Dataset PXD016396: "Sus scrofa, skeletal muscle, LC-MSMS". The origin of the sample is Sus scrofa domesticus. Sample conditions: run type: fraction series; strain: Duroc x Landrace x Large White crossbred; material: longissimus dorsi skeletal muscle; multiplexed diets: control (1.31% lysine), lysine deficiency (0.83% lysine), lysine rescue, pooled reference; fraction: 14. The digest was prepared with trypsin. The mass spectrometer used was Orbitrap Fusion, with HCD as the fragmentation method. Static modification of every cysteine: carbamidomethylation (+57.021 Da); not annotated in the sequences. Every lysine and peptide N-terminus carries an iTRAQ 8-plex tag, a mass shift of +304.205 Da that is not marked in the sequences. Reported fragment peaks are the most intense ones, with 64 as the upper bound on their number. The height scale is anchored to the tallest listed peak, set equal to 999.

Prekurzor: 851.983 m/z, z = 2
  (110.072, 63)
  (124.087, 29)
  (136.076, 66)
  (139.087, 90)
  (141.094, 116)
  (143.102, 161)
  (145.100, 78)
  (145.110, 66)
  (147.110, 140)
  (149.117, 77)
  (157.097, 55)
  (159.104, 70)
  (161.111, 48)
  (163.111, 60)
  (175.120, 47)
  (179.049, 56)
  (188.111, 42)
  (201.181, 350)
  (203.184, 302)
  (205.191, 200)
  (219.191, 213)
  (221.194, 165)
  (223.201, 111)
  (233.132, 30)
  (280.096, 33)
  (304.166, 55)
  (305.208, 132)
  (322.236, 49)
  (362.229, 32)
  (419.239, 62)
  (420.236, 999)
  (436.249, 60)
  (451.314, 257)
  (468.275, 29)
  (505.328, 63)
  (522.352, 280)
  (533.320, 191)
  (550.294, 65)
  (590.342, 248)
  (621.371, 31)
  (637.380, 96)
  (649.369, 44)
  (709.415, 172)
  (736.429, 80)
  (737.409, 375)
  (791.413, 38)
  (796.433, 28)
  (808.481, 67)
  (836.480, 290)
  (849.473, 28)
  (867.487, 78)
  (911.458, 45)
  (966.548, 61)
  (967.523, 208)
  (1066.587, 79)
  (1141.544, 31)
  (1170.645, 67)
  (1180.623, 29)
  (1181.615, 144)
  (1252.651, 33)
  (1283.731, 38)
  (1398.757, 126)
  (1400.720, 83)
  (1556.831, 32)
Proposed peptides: {"DIGFVMVDAK": "99%"}
Formula: C63[13C]14H127N17[15N]2O21S; Calculated monoisotopic mass: 1701.9585 Da; Explained intensity: 51%; Bond coverage: 9 of 9; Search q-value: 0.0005; Neutral mass: 1701.951 Da; Order not fixed by the main ion series: none
Peak assignments:
  420.236 b1
  737.409 b4
  836.480 b5
  522.352 y2
  451.314 y1
  590.342 b3
  967.523 b6
  533.320 b2
  709.415 a4
  1181.615 b8
  637.380 y3
  1066.587 b7
  867.487 y5
  808.481 a5
  1170.645 y8
  505.328 a2
  966.548 y6
  304.166 int GFV
  1283.731 y9
  1252.651 b9
  849.473 y5-18